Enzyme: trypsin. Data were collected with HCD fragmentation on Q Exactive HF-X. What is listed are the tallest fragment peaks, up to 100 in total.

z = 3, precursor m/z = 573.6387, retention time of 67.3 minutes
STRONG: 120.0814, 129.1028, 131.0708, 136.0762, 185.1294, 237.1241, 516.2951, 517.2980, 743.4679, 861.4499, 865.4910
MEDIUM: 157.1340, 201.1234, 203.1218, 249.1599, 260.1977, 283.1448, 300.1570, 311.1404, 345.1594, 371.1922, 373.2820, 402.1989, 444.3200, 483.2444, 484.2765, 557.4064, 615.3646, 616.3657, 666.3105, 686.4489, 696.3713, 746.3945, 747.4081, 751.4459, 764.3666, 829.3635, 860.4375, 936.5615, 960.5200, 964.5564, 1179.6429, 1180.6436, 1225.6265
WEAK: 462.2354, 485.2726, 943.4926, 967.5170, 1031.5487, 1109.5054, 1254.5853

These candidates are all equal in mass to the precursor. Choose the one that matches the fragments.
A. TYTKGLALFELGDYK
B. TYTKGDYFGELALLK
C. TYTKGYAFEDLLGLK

Pick B, TYTKGDYFGELALLK. Ion types: b and y; matched: 1 for A, 7 for B and 2 for C.

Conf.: almost certain
What each peak is: 260.1977 y2, 373.2820 y3, 444.3200 y4, 557.4064 y5, 686.4489 y6, 743.4679 y7, 666.3105 b6, 129.1028 y1-H2O, 237.1241 a2, 300.1570 int(GEL), 371.1922 int(GELA), 402.1989 int(TKGD), 120.0814 immonium F, 136.0762 immonium Y